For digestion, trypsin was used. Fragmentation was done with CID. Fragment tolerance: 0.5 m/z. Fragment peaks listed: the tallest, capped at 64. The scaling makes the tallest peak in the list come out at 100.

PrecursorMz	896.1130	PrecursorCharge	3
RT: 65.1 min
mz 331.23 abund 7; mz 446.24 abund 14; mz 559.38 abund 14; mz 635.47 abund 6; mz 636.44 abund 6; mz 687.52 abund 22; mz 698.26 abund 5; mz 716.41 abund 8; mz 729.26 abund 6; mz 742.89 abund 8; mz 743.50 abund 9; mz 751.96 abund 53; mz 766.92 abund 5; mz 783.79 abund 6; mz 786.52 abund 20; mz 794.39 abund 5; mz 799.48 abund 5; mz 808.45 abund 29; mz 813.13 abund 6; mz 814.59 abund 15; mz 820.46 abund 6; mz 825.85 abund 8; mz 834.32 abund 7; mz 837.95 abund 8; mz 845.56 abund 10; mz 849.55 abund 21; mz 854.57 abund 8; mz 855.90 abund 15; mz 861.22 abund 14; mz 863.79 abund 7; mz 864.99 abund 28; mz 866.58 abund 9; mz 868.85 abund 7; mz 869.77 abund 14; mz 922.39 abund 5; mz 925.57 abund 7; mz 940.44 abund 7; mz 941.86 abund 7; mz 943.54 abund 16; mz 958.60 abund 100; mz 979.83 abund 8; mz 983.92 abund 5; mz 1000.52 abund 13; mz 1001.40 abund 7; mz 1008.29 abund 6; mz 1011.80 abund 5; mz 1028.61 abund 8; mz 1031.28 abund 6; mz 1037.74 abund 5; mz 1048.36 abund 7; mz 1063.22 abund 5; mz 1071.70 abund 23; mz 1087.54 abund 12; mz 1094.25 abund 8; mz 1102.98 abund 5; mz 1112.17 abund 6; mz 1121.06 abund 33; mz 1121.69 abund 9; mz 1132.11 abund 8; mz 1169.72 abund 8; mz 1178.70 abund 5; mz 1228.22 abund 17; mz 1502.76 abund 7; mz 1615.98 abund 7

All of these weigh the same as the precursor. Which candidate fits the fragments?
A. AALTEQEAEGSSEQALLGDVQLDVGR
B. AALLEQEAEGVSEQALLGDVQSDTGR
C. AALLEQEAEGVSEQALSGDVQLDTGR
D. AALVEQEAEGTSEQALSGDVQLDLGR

A - AALTEQEAEGSSEQALLGDVQLDVGR. The b and y ions that match come to 14 for A, 3 for B, 3 for C and 3 for D.

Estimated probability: 0.99
What each peak is: y_9 (958.60), b_15++ (751.96), b_22++ (1121.06), b_16++ (808.45), b_17++ (864.99), y_10 (1071.70), y_6 (687.52), y_7 (786.52), b_24++ (1228.22), b_9 (943.54), b_8 (814.59), y_4 (446.24), y_5 (559.38), b_10 (1000.52), b_11 (1087.54), b_7 (743.50), b_14++ (716.41), b_23-H2O++ (1169.72), b_15-H2O++ (742.89), y_3 (331.23), b_16 (1615.98), b_15 (1502.76), b_10 isotope (1001.40), b_9-H2O (925.57), b_22-H2O++ (1112.17), b_16-H2O++ (799.48), b_23++ (1178.70)